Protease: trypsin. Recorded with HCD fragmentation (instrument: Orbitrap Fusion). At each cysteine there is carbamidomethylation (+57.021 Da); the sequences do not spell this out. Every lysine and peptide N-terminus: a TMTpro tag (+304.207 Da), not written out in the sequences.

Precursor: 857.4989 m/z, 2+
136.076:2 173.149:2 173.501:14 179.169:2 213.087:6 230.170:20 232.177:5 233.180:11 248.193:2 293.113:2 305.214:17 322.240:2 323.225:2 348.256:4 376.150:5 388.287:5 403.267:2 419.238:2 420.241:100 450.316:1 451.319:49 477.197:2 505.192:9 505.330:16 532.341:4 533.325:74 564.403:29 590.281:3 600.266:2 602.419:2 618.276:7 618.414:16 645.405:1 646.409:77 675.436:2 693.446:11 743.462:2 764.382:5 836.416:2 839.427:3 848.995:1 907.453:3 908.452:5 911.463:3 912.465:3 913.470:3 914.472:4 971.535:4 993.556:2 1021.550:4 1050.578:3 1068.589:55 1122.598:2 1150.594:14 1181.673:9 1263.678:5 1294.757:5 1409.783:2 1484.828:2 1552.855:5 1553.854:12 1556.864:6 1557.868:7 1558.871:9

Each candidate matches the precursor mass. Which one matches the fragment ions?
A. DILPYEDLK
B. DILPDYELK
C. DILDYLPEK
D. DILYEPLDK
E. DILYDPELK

Choose B, DILPDYELK. Matched fragment ions of the b and y series: 12 for A, 14 for B, 8 for C, 8 for D and 12 for E.

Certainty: 99%
Matched peaks:
136.08: imm Y
213.09: int(PD)
293.11: int(YE)
305.21: intact tag
376.15: int(PDY)
420.24: b1
451.32: y1
505.19: int(PDYE)
505.33: a2
533.33: b2
564.40: y2
618.28: int(PDYEL)
618.41: a3
646.41: b3
675.44: y3-H2O
693.45: y3
743.46: b4
971.54: y5
993.56: a6
1021.55: b6
1050.58: y6-H2O
1068.59: y6
1122.60: a7
1150.59: b7
1181.67: y7
1263.68: b8
1294.76: y8